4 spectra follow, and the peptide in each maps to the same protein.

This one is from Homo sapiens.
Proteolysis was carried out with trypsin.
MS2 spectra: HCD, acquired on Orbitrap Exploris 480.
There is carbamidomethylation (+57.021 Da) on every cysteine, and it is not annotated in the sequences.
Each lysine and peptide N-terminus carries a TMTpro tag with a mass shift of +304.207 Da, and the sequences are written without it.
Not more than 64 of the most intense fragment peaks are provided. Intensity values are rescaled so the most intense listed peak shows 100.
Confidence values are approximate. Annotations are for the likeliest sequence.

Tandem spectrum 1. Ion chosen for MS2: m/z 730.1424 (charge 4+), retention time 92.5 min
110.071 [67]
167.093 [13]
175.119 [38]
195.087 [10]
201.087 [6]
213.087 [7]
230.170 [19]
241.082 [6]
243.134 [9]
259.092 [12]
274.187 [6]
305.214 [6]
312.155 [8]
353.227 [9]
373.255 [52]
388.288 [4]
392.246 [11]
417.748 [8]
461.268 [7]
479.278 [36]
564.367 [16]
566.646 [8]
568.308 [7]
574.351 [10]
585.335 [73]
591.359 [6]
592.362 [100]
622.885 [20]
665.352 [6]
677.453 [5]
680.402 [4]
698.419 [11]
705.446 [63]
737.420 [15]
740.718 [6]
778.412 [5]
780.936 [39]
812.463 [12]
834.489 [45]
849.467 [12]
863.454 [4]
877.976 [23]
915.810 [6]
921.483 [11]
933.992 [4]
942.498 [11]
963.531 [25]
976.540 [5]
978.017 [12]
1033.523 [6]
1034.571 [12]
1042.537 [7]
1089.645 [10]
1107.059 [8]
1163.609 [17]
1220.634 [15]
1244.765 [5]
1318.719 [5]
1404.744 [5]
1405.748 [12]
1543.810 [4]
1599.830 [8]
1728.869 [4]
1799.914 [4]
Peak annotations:
175.119	y1+ +R
274.187	y2+ +V
373.255	y3+ +V
585.335	y5+ +PD
698.419	y6+ +I
812.463	y7+ +N
1244.765	y8+ +K
622.885	y8++
680.402	y9++ +D
737.420	y10++ +N
780.936	y11++ +S
849.467	y12++ +H
566.646	y12+++
877.976	y13++ +G
942.498	y14++ +E
978.017	y15++ +A
1042.537	y16++ +E
1107.059	y17++ +E
392.246	b1+ +S
479.278	b2+ +S
592.362	b3+ +L
705.446	b4+ +L
834.489	b5+ +E
963.531	b6+ +E
1034.571	b7+ +A
1163.609	b8+ +E
1220.634	b9+ +G
740.718	b15+++
778.412	b16+++ +I
568.308	y5-NH3+
933.992	y14-NH3++
1033.523	y16-H2O++
461.268	b2-H2O+
574.351	b3-H2O+
564.367	a3+
677.453	a4+
167.093	internal-GH-CO
195.087	internal-GH
201.087	internal-EA
213.087	internal-PD
241.082	internal-EE-H2O
243.134	internal-LE
259.092	internal-EE
312.155	internal-PDV
110.071	imm. H
305.214	intact tag
Likeliest peptide: SSLLEEAEGHSNDKNIPDVVR, 99%

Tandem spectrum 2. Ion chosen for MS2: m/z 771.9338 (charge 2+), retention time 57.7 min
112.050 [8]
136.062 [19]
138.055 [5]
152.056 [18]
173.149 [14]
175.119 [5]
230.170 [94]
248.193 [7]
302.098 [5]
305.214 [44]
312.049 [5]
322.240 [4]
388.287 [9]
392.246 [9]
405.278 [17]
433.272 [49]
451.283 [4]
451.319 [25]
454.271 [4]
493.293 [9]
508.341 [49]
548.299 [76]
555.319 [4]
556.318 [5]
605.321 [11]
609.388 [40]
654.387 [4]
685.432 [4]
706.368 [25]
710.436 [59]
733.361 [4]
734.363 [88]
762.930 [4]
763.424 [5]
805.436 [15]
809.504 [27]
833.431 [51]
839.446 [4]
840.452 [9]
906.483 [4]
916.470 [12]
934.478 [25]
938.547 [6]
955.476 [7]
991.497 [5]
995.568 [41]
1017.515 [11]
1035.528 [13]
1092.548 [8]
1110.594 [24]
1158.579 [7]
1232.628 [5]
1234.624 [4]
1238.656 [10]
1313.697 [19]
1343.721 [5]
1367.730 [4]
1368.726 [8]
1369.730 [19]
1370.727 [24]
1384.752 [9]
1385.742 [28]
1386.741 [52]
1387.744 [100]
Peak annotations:
451.319	y1+ +K
508.341	y2+ +G
609.388	y3+ +T
710.436	y4+ +T
809.504	y5+ +V
938.547	y6+ +E
995.568	y7+ +G
1110.594	y8+ +D
433.272	b1+ +Q
548.299	b2+ +D
605.321	b3+ +G
734.363	b4+ +E
833.431	b5+ +V
934.478	b6+ +T
1035.528	b7+ +T
1092.548	b8+ +G
916.470	b6-H2O+
1017.515	b7-H2O+
405.278	a1+
706.368	a4+
805.436	a5+
906.483	a6+
762.930	parent-H2O++
763.424	parent-NH3++
302.098	internal-DGE
305.214	intact tag
Likeliest peptide: QDGEVTTGK, 99%

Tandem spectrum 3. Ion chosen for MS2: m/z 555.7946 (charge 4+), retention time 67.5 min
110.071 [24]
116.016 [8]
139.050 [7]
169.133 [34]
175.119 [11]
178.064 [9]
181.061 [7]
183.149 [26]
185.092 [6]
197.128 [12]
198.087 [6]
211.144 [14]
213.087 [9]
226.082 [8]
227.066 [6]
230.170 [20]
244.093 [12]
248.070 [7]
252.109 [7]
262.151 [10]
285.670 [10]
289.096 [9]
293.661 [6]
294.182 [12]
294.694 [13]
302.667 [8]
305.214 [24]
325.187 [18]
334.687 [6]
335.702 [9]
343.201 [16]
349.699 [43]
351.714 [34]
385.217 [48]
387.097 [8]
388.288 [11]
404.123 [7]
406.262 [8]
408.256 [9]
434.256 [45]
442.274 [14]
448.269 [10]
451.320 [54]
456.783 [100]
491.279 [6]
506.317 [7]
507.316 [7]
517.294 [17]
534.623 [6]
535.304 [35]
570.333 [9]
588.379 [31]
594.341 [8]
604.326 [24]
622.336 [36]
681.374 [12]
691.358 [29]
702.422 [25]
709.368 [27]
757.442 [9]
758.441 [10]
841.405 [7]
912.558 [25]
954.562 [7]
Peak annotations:
451.320	y1+ +K
588.379	y2+ +H
294.694	y2++
702.422	y3+ +N
351.714	y3++
408.256	y4++ +I
912.558	y5+ +P
456.783	y5++
506.317	y6++ +V
434.256	b1+ +E
535.304	b2+ +T
622.336	b3+ +S
709.368	b4+ +S
343.201	y3-NH3++
448.269	y5-NH3++
517.294	b2-H2O+
604.326	b3-H2O+
691.358	b4-H2O+
406.262	a1+
594.341	a3+
681.374	a4+
169.133	internal-PV-CO
183.149	internal-PI-CO
185.092	internal-DP-CO
197.128	internal-PV
211.144	internal-PI
213.087	internal-DP
244.093	internal-QD
248.070	internal-SC
252.109	internal-NH
289.096	internal-CQ
294.182	internal-PVP
325.187	internal-PIN
404.123	internal-CQD
110.071	imm. H
305.214	intact tag
Likeliest peptide: ETSSCQDPVPINHK, 99%

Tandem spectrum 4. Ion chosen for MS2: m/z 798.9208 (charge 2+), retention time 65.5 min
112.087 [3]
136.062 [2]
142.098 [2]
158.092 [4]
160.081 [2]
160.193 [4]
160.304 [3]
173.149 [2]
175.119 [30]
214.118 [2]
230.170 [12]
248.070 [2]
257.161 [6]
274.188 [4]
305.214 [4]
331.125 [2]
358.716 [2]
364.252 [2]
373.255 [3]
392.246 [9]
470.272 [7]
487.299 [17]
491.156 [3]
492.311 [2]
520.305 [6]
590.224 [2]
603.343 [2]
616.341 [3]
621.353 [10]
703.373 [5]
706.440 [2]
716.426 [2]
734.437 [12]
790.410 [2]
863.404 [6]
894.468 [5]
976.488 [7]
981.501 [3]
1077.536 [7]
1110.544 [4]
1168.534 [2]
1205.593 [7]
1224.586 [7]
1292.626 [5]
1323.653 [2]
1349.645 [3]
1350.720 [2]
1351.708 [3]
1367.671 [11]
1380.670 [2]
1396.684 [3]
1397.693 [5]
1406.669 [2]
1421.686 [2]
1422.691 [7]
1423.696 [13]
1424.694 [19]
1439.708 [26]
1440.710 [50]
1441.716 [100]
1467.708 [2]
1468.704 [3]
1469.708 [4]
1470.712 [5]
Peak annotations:
175.119	y1+ +R
274.188	y2+ +V
373.255	y3+ +V
487.299	y4+ +N
616.341	y5+ +E
703.373	y6+ +S
863.404	y7+ +C
976.488	y8+ +L
1077.536	y9+ +T
1205.593	y10+ +Q
392.246	b1+ +S
520.305	b2+ +Q
621.353	b3+ +T
734.437	b4+ +L
894.468	b5+ +C
981.501	b6+ +S
1110.544	b7+ +E
1224.586	b8+ +N
1323.653	b9+ +V
158.092	y1-NH3+
257.161	y2-NH3+
470.272	y4-NH3+
603.343	b3-H2O+
716.426	b4-H2O+
364.252	a1+
492.311	a2+
706.440	a4+
790.410	parent-NH3++
331.125	internal-SEN
491.156	internal-CSEN
112.087	imm. R-NH3
305.214	intact tag
Likeliest peptide: SQTLCSENVVR, 99%

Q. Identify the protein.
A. A-kinase anchor protein SPHKAP (SPHKAP, Q2M3C7).